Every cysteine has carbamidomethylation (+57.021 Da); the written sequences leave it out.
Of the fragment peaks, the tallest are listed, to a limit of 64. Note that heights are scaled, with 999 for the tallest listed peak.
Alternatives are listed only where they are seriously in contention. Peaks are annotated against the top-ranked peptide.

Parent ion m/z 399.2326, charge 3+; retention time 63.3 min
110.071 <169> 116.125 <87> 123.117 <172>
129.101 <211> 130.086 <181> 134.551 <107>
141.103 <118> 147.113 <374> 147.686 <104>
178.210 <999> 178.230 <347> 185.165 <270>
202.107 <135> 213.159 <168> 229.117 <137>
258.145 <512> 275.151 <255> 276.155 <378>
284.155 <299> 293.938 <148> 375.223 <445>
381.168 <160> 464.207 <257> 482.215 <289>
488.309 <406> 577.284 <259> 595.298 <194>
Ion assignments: {"y1": 147.113, "y2": 276.155, "y3": 375.223, "y4": 488.309, "b3": 381.168, "b4": 482.215, "b5": 595.298, "y1-H2O": 129.101, "y1-NH3": 130.086, "y2-H2O": 258.145, "b4-H2O": 464.207, "b5-H2O": 577.284, "int IV-CO": 185.165, "int IV": 213.159, "int VE": 229.117, "H immonium": 110.071}
Best hit: GWHTILIVEK - 99%
Modifications: none | Calculated mass: 1194.6761 Da | Error: -0.1 ppm | Explained intensity: 61% | From protein: Serine/threonine-protein kinase Nek9 (NEK9, Q8TD19) | Taxon: Homo sapiens | Observed mass: 1194.676 Da | Residues whose order the peaks leave open: G1-H3

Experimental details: Species of origin: Homo sapiens. Conditions of this sample: strain: HEK293T; material: cells; extract: K-ε-GG ubiquitin remnant peptide enrichment. Protease used: trypsin. The instrument in this experiment was Orbitrap Fusion Lumos; ions were fragmented by HCD.